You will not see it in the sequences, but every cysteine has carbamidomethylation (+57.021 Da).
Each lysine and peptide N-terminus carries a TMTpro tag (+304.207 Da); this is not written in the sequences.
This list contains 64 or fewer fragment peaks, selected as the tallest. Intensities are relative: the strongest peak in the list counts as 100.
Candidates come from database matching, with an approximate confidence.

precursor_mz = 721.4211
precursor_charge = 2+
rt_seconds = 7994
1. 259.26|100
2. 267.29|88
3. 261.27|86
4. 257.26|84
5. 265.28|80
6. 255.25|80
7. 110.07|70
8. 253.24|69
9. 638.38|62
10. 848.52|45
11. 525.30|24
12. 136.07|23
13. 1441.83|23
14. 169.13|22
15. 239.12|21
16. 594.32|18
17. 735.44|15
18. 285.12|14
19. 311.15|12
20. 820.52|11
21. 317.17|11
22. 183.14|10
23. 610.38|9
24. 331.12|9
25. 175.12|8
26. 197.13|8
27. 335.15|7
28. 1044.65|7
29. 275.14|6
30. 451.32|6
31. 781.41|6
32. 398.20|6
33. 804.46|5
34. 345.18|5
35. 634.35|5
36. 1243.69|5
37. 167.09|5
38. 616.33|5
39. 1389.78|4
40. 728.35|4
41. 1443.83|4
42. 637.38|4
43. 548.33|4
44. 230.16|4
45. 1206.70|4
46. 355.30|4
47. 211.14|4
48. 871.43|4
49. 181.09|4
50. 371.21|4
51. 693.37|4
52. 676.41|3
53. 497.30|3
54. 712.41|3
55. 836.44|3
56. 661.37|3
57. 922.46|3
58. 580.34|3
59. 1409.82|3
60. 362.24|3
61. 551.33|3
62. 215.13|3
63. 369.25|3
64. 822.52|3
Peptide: GYIPIPVIHE - 50%; else GYIPIPVLHE - 50%
These differ only by I and L, which have the same mass.
Precursor neutral mass: 1440.828 Da
Peak identities (top candidate): 110.07: H immonium | 136.07: Y immonium | 285.12: y2 | 362.24: b1 | 398.20: y3 | 497.30: a2 | 525.30: b2 | 594.32: y5 | 610.38: a3 | 638.38: b3 | 712.41: p-H2O++ | 735.44: b4 | 804.46: y7 | 820.52: a5 | 848.52: b5 | 1044.65: b7 | 1441.83: p

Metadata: The sample material stems from Cricetulus griseus. Recorded for this sample: run type: fraction series; strain: CHO-K1 GS; material: cells; extract: tryptic peptides, high pH reversed-phase fraction; fraction: fraction 3. Digestion of the proteins employed trypsin. The peptides were measured on timsTOF Pro.